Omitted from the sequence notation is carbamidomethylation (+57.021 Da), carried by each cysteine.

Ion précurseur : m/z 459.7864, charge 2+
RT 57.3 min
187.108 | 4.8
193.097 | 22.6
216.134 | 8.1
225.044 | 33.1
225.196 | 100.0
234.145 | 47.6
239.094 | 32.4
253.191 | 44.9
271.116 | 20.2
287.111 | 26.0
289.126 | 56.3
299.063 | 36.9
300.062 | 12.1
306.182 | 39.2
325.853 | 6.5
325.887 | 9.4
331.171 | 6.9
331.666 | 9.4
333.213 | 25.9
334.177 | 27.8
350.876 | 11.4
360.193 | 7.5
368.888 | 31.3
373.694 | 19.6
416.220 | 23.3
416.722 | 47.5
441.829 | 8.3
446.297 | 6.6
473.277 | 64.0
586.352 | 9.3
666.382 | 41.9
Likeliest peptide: KSSGLIVSK
Certainty: firm, 99%
Other possibilities: none close
PTMs: none; Elemental formula: C40H75N11O13; Calculated mass: 917.5546 Da; Precursor mass error: +4.0 ppm; Explained intensity: 19%; Bond coverage: 4 of 8; Precursor neutral mass: 917.558 Da; Order taken from the database: K1-S2, S3-L5, S8-K9
Matched peaks: {"216.134": "b2", "234.145": "y2", "333.213": "y3", "446.297": "y4", "473.277": "b5", "586.352": "b6"}

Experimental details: Digest: trypsin. Recorded with HCD fragmentation (instrument: Q Exactive).